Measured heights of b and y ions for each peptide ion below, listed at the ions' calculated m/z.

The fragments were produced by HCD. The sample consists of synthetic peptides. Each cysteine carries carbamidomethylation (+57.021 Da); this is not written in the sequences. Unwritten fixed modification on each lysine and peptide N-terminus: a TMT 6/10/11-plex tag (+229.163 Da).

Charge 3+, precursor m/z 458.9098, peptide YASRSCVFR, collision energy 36
(175.119,100) y1
(291.147,3) y4^2
(322.187,23) y2
(334.663,1) y5^2
(354.206,15) b4^2
(393.234,24) b1
(397.722,6) b5^2
(412.713,4) y6^2
(421.256,24) y3
(456.229,28) y7^2
(464.271,27) b2
(477.737,33) b6^2
(491.748,15) y8^2
(527.271,17) b7^2
(551.303,16) b3
(581.286,28) y4
(668.318,40) y5

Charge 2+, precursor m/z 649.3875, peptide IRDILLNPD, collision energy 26
(231.098,82) y2
(345.140,15) y3
(364.237,1) b4^2
(420.779,6) b5^2
(477.321,14) b6^2
(499.355,1) b2
(534.342,100) b7^2
(582.869,19) b8^2
(614.382,18) b3
(684.393,6) y6
(727.466,3) b4
(840.550,7) b5
(953.635,27) b6
(955.521,2) y8
(1067.677,88) b7

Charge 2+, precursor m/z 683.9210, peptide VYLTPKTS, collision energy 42
(329.239,82) b1
(492.302,69) b2
(564.355,8) y3
(580.876,9) b6^2
(605.386,45) b3
(631.400,4) b7^2
(661.408,100) y4
(706.434,36) b4
(762.456,23) y5
(875.540,9) y6
(1038.603,12) y7

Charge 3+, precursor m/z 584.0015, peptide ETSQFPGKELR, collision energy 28
(175.119,40) y1
(288.203,100) y2
(359.213,12) b1
(460.260,4) b2
(464.793,20) y6^2
(538.327,8) y7^2
(547.292,8) b3
(645.872,4) y9^2
(667.379,8) b8^2
(675.351,36) b4
(696.396,16) y10^2
(731.901,88) b9^2
(788.443,24) b10^2
(822.419,12) b5
(928.578,8) y6

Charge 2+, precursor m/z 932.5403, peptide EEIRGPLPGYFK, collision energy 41
(359.213,40) b1
(376.276,64) y1
(488.255,90) b2
(523.344,36) y2
(601.339,29) b3
(632.374,4) y9^2
(686.407,15) y3
(688.916,24) y10^2
(743.429,15) y4
(753.438,11) y11^2
(757.441,24) b4
(814.462,11) b5
(840.482,100) y5
(953.566,8) y6
(1024.599,8) b7
(1050.619,12) y7
(1107.640,24) y8
(1178.673,6) b9
(1341.736,5) b10
(1376.825,7) y10
(1488.805,6) b11

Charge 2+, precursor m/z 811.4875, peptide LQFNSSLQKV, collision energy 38
(343.254,100) b1
(471.313,67) b2
(475.344,40) y2
(603.403,32) y3
(618.381,21) b3
(716.487,14) y4
(732.424,26) b4
(752.948,21) b9^2
(819.456,14) b5
(890.551,23) y6
(906.488,24) b6
(1004.594,17) y7
(1019.572,14) b7
(1147.631,24) b8
(1151.662,22) y8
(1279.721,20) y9

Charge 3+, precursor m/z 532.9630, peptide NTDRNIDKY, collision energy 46
(182.081,19) y1
(344.213,37) b1
(358.698,20) b4^2
(415.720,12) b5^2
(445.261,30) b2
(472.262,9) b6^2
(519.301,10) y6^2
(529.775,43) b7^2
(539.339,84) y2
(560.288,100) b3
(654.366,46) y3
(767.450,14) y4
(830.432,8) b5
(881.493,19) y5